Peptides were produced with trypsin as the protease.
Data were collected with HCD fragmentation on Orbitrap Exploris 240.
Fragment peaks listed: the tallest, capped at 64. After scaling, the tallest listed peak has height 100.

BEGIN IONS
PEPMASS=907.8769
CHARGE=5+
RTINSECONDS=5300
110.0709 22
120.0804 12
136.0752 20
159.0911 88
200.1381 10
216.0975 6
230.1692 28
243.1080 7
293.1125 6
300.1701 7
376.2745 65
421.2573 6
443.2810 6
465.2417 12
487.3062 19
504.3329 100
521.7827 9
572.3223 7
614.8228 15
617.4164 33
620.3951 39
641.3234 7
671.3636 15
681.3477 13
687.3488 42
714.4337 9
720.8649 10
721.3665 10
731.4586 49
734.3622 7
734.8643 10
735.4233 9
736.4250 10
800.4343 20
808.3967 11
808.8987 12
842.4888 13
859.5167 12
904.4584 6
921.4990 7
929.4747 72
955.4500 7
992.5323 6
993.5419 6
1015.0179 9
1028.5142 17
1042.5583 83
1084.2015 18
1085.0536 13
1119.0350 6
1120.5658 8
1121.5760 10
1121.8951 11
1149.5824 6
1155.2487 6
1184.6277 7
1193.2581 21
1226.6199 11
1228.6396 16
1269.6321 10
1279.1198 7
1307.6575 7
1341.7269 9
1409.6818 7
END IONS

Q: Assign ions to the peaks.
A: 376.27 y1 +K(tmt); 504.33 y2 +Q; 617.42 y3 +L; 731.46 y4 +N; 859.52 y5 +Q; 443.28 b2 +(tmt)-NV; 572.32 b3 +E; 687.35 b4 +D; 800.43 b5 +I; 929.47 b6 +E; 1042.56 b7 +L; 1228.64 b8 +W; 1341.73 b9 +L; 1028.51 b15++; 1085.05 b16++ +L; 1120.57 b17++ +A; 1279.12 b20++ +SDD; 1155.25 b26+++; 1193.26 b27+++ +N; 487.31 y2-NH3; 714.43 y4-NH3; 842.49 y5-NH3; 216.10 internal TN; 243.11 internal QN; 293.11 internal YE; 300.17 internal LW; 110.07 H immonium; 136.08 Y immonium; 159.09 W immonium; 230.17 intact tag

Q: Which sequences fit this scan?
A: {"(tmt)-NVEDIELWLYEVEGHLASDDYGK(tmt)DLTNVQNLQK(tmt)": "99%"}
Likely interfering peptide: (tmt)-QGHEPPTFTGWFLAWDPFK(tmt), charge 3, m/z 907.14; its peaks: 620.40 y3; 681.35 b4; 735.42 y4; 921.50 y5; 992.53 y6